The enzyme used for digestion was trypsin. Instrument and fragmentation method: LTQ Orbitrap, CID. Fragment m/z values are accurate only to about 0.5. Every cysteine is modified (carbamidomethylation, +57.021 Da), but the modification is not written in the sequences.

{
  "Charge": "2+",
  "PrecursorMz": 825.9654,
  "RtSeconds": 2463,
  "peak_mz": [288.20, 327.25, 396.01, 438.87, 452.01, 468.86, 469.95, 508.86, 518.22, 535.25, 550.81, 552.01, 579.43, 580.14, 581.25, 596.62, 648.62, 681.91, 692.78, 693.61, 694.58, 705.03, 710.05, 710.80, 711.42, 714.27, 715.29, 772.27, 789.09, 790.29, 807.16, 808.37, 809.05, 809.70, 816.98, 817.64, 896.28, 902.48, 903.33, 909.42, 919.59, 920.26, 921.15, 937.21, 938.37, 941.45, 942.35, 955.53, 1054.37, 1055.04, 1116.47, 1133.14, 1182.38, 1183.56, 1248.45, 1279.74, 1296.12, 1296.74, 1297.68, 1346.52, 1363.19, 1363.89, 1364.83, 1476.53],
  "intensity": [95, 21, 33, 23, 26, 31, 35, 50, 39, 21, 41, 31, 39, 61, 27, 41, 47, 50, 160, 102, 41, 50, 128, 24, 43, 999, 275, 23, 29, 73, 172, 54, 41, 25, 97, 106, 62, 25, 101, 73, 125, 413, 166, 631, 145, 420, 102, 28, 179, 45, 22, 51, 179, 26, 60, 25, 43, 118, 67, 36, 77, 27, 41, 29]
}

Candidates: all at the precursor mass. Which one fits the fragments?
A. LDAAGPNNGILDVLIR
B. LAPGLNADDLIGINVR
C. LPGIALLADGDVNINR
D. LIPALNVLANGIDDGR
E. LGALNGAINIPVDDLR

E fits best.

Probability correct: 99%
Matched peaks: 714.27 (y_6), 937.21 (b_10), 941.45 (y_8), 920.26 (b_10-NH3), 715.29 (y_6 isotope), 1054.37 (y_9), 1182.38 (y_11), 807.16 (b_9-NH3), 921.15 (b_10-NH3 isotope), 938.37 (b_10 isotope), 710.05 (b_8), 1296.74 (y_12), 817.64 (parent-NH3²⁺), 942.35 (y_8 isotope), 816.98 (parent-H2O²⁺), 288.20 (y_2), 909.42 (a_10), 1297.68 (y_12 isotope), 580.14 (b_7-NH3), 1248.45 (b_13), 518.22 (y_4), 1346.52 (b_14-NH3), 1476.53 (b_15), 581.25 (b_7-NH3 isotope), 1183.56 (y_11 isotope), 452.01 (b_5-NH3), 1116.47 (b_12-NH3)